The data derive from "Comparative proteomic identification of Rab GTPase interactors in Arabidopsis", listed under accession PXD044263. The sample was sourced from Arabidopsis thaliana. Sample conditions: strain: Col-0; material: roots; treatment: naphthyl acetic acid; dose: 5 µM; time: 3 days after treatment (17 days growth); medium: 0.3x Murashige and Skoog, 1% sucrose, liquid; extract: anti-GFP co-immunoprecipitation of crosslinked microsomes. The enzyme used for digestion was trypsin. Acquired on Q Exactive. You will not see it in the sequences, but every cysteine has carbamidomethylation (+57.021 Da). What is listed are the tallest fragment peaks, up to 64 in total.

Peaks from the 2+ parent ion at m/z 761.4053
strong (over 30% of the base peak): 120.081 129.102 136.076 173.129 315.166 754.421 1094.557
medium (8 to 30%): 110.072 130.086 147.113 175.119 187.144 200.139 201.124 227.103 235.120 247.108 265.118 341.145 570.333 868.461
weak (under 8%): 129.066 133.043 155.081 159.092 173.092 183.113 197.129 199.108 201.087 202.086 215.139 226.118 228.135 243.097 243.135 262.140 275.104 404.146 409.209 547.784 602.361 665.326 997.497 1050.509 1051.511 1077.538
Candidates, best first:
1. SLNLPENPSPAGGIR | almost certain
Molecular formula: C65H108N20O22
Monoisotopic mass: 1520.7947 Da
Error: +0.9 ppm
Cleavages seen: 8 of 14
Order not shown by the fragments: S1-L2, P8-S9, P10-I14
Labelled peaks:
int(AG): 129.066
a2: 173.129
y1: 175.119
b2-H2O: 183.113
int(PE-CO): 199.108
int(LN-CO): 200.139
b2: 201.124
int(PAG): 226.118
int(PE): 227.103
int(LN): 228.135
b3: 315.166
int(PEN): 341.145
y11^2+: 547.784
y6: 570.333
y8: 754.421
y9: 868.461
y10: 997.497
y11-NH3: 1077.538
y11: 1094.557